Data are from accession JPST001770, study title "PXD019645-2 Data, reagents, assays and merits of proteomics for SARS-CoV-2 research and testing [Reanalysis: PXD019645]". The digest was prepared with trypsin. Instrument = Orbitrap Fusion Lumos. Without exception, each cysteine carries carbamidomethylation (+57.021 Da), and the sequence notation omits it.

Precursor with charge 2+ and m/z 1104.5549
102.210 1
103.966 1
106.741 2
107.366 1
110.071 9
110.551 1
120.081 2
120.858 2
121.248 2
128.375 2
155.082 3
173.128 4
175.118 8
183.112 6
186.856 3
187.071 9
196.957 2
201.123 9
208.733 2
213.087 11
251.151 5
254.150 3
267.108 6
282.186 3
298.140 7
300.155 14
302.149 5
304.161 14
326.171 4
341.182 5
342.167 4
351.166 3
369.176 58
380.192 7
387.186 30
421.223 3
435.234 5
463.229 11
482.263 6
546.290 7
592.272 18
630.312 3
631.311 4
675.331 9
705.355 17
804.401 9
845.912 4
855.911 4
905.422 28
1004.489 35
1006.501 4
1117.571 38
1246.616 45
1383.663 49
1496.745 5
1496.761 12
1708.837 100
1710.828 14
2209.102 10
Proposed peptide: ADLSIPDLHEIVTEELEER
Assignment confidence: firm
Mods: none; Calculated mass: 2207.0958 Da; Share of listed intensity explained: 83%
Annotated peaks: 110.071 -> immonium H | 173.128 -> int LS-28 | 175.118 -> y1 | 183.112 -> int LS-18 | 187.071 -> b2 | 201.123 -> int LS | 213.087 -> int PD | 251.151 -> int LH | 267.108 -> int HE | 300.155 -> b3 | 304.161 -> y2 | 326.171 -> int IPD | 369.176 -> b4-18 | 380.192 -> int LHE | 387.186 -> b4 | 463.229 -> int PDLH | 482.263 -> b5-18 | 546.290 -> y4 | 592.272 -> int PDLHE | 675.331 -> y5 | 705.355 -> int PDLHEI | 845.912 -> y14-18^2 | 905.422 -> y7 | 1004.489 -> y8 | 1117.571 -> y9 | 1246.616 -> y10 | 1383.663 -> y11 | 1496.761 -> y12 | 1708.837 -> y14